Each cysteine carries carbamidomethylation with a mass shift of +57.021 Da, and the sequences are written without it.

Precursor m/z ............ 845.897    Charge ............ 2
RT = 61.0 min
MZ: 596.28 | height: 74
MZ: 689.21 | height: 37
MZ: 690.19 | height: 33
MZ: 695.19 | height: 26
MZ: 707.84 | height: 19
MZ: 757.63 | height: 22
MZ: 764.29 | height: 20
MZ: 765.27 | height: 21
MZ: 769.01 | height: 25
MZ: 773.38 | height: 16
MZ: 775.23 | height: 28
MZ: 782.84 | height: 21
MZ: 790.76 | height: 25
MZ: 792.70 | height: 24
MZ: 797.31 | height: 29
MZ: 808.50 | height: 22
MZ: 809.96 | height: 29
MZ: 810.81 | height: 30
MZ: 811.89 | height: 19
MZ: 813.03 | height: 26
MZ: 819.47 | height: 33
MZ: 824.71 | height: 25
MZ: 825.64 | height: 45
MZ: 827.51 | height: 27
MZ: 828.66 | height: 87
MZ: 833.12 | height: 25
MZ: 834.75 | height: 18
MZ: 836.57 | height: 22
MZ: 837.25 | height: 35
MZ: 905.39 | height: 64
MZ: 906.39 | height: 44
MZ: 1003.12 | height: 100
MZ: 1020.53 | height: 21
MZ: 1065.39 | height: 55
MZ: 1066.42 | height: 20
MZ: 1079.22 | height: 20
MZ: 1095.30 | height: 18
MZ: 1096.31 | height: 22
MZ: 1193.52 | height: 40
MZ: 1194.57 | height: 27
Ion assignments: 596.28 is y5 | 695.19 is y6 +V | 808.50 is y7 +I | 905.39 is y8 +P | 1065.39 is y9 +C | 1193.52 is y11 +GA | 764.29 is y14^2 +NGY | 1095.30 is b10 | 837.25 is precursor-H2O^2 | 906.39 is y8 isotope | 1066.42 is y9 isotope | 1194.57 is y11 isotope
Likeliest peptide: YNGYGACPIVTQYGK, 0.99
Modifications: only the fixed ones | Formula: C76H111N19O23S | Explained intensity: 34%

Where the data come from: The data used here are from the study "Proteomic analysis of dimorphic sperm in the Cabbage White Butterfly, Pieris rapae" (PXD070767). Material from Pieris rapae rapae was analysed. Sample details: health: wild-caught adult male. Enzymatic digestion was performed using trypsin. The measurements used Orbitrap Fusion Lumos as the mass spectrometer and CID for fragmentation. MS2 resolution: low (0.5 m/z tolerance).